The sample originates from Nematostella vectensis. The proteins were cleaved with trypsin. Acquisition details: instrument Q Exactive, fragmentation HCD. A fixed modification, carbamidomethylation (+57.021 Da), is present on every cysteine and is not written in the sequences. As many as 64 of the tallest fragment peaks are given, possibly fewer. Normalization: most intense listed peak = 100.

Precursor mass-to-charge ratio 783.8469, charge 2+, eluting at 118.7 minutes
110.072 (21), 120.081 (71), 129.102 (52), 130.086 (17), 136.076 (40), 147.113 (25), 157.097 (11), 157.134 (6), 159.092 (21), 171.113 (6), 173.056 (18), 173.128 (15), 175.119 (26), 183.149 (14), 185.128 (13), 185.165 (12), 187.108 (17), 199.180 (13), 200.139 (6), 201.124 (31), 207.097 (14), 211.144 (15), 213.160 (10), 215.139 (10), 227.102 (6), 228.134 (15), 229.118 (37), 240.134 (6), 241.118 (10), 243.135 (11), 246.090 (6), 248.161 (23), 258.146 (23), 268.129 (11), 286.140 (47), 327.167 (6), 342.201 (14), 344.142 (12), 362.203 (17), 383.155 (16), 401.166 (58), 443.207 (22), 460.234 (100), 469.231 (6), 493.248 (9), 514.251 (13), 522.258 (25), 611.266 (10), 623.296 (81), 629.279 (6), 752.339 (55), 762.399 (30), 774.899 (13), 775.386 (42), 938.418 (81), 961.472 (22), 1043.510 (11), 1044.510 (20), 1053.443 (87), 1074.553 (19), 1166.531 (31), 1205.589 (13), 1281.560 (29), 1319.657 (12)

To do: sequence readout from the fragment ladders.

The precursor m/z of 783.8469 at charge 2+ translates to a neutral mass of 1565.679 Da.

y ladder as read from the C-terminus, with water plus a proton (19.018) as the base:
y1 175.119: +156.101 = R
y ion 460.234: +285.115 = residues left unassigned
y ion 623.296: +163.062 = Y
y ion 752.339: +129.043 = E
y ion 938.418: +186.079 = W
y ion 1053.443: +115.025 = D
y ion 1166.531: +113.088 = L/I
y ion 1281.560: +115.029 = D
MH+ minus the last y ion: 285.13 = a gap (could be E + R, in either order)

b ladder (N-terminus first), start = proton (1.007):
b2 173.056: +172.049 = a gap (could be D + G, in either order)
b3 286.140: +113.084 = L/I
b4 401.166: +115.026 = D
b5 514.251: +113.085 = L/I
b6 629.279: +115.028 = D

Reading, N- to C-terminus: <gap 172.049>LDLDWEY<gap 285.115>R (unresolved stretches are given as masses). L = Leu or Ile.

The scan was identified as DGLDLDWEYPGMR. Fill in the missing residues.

The gap of 172.049 is DG, calculated 172.048.
The gap of 285.115 is PGM, calculated 285.115.
Whole peptide: calculated 1565.682 Da, measured 1565.679.

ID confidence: 99%
Ions assigned:
460.234 y4
1053.443 y8
623.296 y5
938.418 y7
401.166 b4
752.339 y6
286.140 b3
136.076 Y immonium
229.118 int. LD
201.124 int. LD-CO
1166.531 y9
1281.560 y10
175.119 y1
258.146 a3
443.207 y4-NH3
159.092 W immonium
173.056 b2
383.155 b4-H2O
342.201 int. LDL
514.251 b5
344.142 int. DLD
268.129 b3-H2O
611.266 b6-H2O
629.279 b6
171.113 int. GL